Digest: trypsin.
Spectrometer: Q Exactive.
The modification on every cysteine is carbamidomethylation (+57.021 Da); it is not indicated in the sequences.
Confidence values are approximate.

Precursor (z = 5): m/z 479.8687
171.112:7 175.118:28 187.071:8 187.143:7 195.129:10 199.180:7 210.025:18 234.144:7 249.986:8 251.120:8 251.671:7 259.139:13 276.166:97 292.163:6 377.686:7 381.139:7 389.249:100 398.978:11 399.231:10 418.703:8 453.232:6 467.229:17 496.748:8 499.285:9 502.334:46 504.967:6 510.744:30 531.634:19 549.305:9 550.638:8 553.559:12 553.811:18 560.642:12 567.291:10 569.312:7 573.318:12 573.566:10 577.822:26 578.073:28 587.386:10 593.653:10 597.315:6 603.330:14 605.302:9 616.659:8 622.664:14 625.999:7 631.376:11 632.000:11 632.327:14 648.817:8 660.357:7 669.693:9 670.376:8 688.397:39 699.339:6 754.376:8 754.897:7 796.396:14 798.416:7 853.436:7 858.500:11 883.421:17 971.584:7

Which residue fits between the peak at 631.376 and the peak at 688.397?
The match is glycine (G): gap 57.021, residue mass 57.021.

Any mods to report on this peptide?
No, nothing to report.

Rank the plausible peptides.
SPARDQLDHIYKIGIGELITR
Estimated confidence: very strong

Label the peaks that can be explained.
y(3) 389.249 | y(2) 276.166 | y(4) 502.334 | y(6) 688.397 | b(9)(2+) 510.744 | y(1) 175.118 | b(8) 883.421 | y(2)-17 259.139 | y(8) 858.500 | y(5) 631.376 | b(17)(3+) 632.000 | b(10)(2+) 567.291 | y(3)(2+) 195.129 | b(18)(3+) 669.693 | b(11)(2+) 648.817 | internal-GE 187.071 | y(9) 971.584 | y(4)(2+) 251.671 | internal-IG 171.112 | internal-YK 292.163 | y(13)(3+) 504.967